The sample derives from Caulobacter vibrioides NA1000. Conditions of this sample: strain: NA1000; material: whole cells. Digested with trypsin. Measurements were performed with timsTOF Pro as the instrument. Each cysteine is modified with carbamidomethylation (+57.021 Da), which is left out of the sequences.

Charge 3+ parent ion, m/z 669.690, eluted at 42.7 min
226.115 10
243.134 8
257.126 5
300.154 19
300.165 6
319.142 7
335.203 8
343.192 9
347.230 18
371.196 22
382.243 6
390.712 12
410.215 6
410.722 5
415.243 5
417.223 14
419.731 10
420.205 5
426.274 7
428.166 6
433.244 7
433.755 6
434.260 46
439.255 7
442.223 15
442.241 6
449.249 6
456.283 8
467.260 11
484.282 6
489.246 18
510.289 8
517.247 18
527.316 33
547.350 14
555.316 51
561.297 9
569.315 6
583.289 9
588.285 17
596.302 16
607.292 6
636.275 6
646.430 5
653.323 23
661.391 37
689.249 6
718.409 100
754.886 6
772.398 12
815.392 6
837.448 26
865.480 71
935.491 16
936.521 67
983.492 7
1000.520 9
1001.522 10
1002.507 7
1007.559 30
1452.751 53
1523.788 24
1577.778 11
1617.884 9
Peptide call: ALGELAPQGYAAFGNLSSLK (99%)
Share of listed intensity explained: 61%; Cleavages seen: 12 of 19; Protein match: Non-specific DNA-binding protein Dps/iron-binding ferritin-like antioxidant protein/ferroxidase (CCNA_02966, A0A0H3CBW7); Protein's organism: Caulobacter vibrioides; Measured neutral mass: 2006.048 Da; Residues the ladder does not order: A1-E4, P7-G9, S18-K20
Ions assigned:
* 243.134 = int(EL)
* 300.154 = int(LGE)
* 319.142 = int(FGN)
* 347.230 = y3
* 371.196 = b4
* 433.244 = y8++
* 434.260 = y4
* 456.283 = a5
* 484.282 = b5
* 547.350 = y5
* 555.316 = b6
* 661.391 = y6
* 718.409 = y7
* 837.448 = b9
* 865.480 = y8
* 936.521 = y9
* 983.492 = b10-NH3
* 1000.520 = b10
* 1001.522 = b10 iso1
* 1007.559 = y10
* 1452.751 = y14
* 1523.788 = y15